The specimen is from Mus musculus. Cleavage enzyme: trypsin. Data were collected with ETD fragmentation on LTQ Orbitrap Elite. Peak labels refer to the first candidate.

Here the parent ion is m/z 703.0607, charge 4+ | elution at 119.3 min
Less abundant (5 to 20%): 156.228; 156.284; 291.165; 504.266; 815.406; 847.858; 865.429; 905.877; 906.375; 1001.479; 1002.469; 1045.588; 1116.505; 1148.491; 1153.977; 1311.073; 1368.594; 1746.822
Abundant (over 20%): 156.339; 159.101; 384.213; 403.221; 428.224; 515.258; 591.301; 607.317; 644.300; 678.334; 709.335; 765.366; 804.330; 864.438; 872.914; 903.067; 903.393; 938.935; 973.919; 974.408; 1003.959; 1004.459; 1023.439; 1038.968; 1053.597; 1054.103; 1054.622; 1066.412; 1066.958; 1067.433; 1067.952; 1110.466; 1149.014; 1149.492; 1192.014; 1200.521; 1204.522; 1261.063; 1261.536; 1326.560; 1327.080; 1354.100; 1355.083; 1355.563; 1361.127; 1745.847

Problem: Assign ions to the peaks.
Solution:
  607.317 y5
  159.101 z1 +R
  403.221 z3 +FP
  504.266 z4 +T
  591.301 z5 +S
  678.334 z6 +S
  765.366 z7 +S
  864.438 z8 +V
  1001.479 z9 +H
  1116.505 z10 +D
  709.335 z13^2 +MLG
  872.914 z16^2 +MPV
  1003.959 z18^2 +MM
  1148.491 z20^2 +EC[Carbamidomethyl]
  1192.014 z21^2 +S
  291.165 c3 +SSV
  428.224 c4 +H
  515.258 c5 +S
  644.300 c6 +E
  804.330 c7 +C[Carbamidomethyl]
  1066.412 c9 +MM
  847.858 c15^2
  973.919 c17^2 +DH
  1023.439 c18^2 +V
  1066.958 c19^2 +S
  1110.466 c20^2 +S
  1153.977 c21^2 +S
  1204.522 c22^2 +T
  1326.560 c24^2 +FP
  1004.459 z18^2+i

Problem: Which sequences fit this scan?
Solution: SSVHSEC[Carbamidomethyl]MMMPVMLGDHVSSSTFPR
Certainty: 99%
Competing matches: n/a

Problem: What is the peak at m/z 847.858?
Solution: The signal at m/z 847.858 is annotated c15^2: the first 15 residues (SSVHSECMMMPVMLG), charge 2+.